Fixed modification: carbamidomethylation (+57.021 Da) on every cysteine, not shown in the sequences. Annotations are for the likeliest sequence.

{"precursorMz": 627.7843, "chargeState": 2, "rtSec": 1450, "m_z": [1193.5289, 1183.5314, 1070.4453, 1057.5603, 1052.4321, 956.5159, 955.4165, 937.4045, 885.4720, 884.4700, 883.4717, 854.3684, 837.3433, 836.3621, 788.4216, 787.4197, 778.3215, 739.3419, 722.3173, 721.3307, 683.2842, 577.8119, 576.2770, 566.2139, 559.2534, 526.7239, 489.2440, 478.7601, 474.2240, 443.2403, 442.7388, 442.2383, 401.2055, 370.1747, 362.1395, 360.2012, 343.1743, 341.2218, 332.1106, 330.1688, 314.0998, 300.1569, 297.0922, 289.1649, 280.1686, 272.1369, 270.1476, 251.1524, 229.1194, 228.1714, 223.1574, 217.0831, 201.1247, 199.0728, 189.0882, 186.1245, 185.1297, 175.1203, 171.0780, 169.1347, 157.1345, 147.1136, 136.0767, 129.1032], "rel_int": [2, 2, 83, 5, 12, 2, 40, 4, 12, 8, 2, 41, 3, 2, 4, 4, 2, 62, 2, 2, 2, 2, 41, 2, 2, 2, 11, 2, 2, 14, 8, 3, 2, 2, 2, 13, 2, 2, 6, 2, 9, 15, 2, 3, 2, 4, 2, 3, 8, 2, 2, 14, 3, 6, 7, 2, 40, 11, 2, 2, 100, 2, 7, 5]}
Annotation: 175.1203 y1; 289.1649 y2; 360.2012 y3; 489.2440 y4; 576.2770 y5; 739.3419 y6; 370.1747 y6(2+); 854.3684 y7; 955.4165 y8; 1070.4453 y9; 1183.5314 y10; 185.1297 b2; 300.1569 b3; 401.2055 b4; 272.1369 y2-NH3; 343.1743 y3-NH3; 559.2534 y5-NH3; 721.3307 y6-H2O; 722.3173 y6-NH3; 836.3621 y7-H2O; 837.3433 y7-NH3; 937.4045 y8-H2O; 1052.4321 y9-H2O; 526.7239 y9-H2O(2+); 157.1345 a2; 189.0882 int. DT-CO; 199.0728 int. DT-H2O; 201.1247 int. LD-CO; 217.0831 int. DT; 229.1194 int. LD; 314.0998 int. DTD-H2O; 330.1688 int. LDT; 332.1106 int. DTD; 136.0767 immonium Y
Call: ALDTDYSEANR
Estimated confidence: high
Mods: none | Molecular formula: C51H79N15O22 | Calculated monoisotopic mass: 1253.5524 Da | Precursor mass error: +1.3 ppm | Share of listed intensity explained: 85% | Cleavages seen: 10 of 10 | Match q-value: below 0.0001 | Observed mass: 1253.554 Da | Stretches of unproven order: none

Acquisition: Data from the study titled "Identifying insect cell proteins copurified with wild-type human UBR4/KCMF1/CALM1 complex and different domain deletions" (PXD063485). Sampled organism(s): Trichoplusia ni. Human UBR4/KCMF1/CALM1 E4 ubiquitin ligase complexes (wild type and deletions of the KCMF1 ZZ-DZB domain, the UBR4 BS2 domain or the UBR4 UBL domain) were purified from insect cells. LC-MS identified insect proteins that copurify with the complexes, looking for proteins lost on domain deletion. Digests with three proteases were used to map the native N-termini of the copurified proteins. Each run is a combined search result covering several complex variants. Cleaved with trypsin. How were the spectra acquired? On Orbitrap Exploris 480, using HCD.